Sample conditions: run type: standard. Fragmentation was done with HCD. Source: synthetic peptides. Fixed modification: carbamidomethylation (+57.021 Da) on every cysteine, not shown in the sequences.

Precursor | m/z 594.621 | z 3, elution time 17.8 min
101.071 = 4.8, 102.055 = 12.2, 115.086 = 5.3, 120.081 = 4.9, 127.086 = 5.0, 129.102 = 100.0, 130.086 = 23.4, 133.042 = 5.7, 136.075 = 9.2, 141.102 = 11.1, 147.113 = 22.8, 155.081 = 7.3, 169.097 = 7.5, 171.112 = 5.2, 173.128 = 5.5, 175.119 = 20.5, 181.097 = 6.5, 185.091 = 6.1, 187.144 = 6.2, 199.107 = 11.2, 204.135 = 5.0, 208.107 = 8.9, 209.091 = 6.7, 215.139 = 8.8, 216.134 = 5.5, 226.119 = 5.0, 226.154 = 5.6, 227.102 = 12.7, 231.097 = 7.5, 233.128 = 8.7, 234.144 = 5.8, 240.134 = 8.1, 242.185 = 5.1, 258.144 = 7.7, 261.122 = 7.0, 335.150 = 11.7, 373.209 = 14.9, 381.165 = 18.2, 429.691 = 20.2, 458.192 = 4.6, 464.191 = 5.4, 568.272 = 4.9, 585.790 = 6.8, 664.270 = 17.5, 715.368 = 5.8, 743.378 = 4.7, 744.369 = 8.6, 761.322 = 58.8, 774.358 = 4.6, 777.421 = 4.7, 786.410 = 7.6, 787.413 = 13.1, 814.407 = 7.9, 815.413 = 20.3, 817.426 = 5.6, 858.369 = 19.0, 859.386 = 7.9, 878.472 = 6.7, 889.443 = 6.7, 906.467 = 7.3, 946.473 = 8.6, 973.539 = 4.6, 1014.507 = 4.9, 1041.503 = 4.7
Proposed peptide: QPLKPSGSEPPAEECR 90%
Modifications: only the fixed ones; Calculated monoisotopic mass: 1780.8414 Da; Backbone bonds with an ion: 7 of 15; Neutral mass: 1780.841 Da; Order not fixed by the main ion series: Q1-P2, L3-E9, A12-E13
Fragment ions: {"a1": 101.071, "immonium E": 102.055, "immonium C(cam)": 133.042, "y1": 175.119, "b2-H2O": 208.107, "b2-NH3": 209.091, "b2": 226.119, "y2": 335.150, "y6^2": 381.165, "y7^2": 429.691, "y3": 464.191, "y5": 664.270, "y6": 761.322, "b8-H2O": 777.421, "y7": 858.369, "b9-H2O": 906.467}